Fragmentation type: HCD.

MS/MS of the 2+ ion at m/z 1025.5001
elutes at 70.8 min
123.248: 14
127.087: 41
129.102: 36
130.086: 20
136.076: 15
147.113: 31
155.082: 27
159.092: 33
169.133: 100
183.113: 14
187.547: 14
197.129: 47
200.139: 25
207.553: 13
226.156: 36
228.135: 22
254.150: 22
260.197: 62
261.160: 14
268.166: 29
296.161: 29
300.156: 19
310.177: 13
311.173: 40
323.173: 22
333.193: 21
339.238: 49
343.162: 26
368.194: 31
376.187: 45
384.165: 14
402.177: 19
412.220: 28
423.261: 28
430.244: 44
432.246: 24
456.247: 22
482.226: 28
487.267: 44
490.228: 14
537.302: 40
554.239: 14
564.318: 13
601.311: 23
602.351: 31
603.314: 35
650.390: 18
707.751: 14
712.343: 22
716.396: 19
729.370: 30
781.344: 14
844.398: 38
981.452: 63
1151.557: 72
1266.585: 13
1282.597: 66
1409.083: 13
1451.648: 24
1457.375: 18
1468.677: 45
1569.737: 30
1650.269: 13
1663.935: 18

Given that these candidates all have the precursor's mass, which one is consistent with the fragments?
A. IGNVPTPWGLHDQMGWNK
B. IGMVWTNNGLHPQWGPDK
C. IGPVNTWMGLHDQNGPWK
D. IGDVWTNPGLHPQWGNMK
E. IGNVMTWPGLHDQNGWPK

Choice C (IGPVNTWMGLHDQNGPWK).

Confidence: 0.99
What each peak is: y1-H2O (129.102); y1-NH3 (130.086); y1 (147.113); immonium W (159.092); int GPV (254.150); b3 (268.166); int PVN (311.173); y2 (333.193); int GPVN (368.194); int NTW-H2O (384.165); int NTW (402.177); int PVNT (412.220); y3 (430.244); y4 (487.267); b6-H2O (564.318); y5 (601.311); y6-NH3 (712.343); y6 (729.370); y7 (844.398); y8 (981.452); y10 (1151.557); y11 (1282.597); y12-NH3 (1451.648); y12 (1468.677); y13 (1569.737)